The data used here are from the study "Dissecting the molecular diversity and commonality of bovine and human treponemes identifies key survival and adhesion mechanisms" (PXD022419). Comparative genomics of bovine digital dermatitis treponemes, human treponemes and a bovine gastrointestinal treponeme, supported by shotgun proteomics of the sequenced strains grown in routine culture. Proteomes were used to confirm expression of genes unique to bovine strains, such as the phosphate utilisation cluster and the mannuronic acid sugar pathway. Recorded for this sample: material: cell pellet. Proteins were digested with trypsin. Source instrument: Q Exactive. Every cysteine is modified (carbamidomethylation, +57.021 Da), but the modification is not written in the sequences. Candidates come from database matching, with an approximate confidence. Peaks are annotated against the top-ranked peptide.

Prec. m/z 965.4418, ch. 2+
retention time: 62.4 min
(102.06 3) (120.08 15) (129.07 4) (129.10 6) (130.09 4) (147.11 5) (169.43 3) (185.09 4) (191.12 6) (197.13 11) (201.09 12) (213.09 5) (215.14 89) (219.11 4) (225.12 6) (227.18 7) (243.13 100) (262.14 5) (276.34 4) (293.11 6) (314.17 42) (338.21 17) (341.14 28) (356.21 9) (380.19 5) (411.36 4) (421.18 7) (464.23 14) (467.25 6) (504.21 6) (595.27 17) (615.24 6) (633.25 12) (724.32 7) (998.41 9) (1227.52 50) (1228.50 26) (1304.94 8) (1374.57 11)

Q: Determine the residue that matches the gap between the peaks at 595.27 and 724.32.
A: The two peaks differ by 129.05; this matches glutamate (E), residue mass 129.04.

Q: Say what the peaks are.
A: 147.11 is y1 +K | 262.14 is y2 +D | 464.23 is y4 +TT | 595.27 is y5 +M | 724.32 is y6 +E | 1227.52 is y10 | 243.13 is b2 +EI | 356.21 is b3 +L | 129.10 is y1-H2O | 130.09 is y1-NH3 | 998.41 is y8-NH3 | 225.12 is b2-H2O | 338.21 is b3-H2O | 467.25 is b4-H2O | 102.06 is a1 | 215.14 is a2 | 185.09 is PD-CO internal | 191.12 is AF-CO internal | 201.09 is EA internal | 213.09 is PD internal | 219.11 is AF internal | 227.18 is IL internal | 293.11 is YE internal | 314.17 is LEA internal | 341.14 is PDQ internal | 633.25 is PDQYE internal | 120.08 is imm(F)

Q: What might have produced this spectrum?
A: EILEAFPDQYEMTTDK (99%)

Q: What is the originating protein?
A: HTH OST-type domain-containing protein (HMPREF9195_00190, A0AA87NU28, Treponema medium), residues 218 to 233.

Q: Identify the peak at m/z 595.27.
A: That peak, m/z 595.27, is y5: the last 5 residues (MTTDK), charge 1+.

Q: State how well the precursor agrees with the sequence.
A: The calculated m/z comes out at 965.4430, for an error of -1.2 ppm.

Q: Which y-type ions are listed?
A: y1, y2, y4, y5, y6 and y10.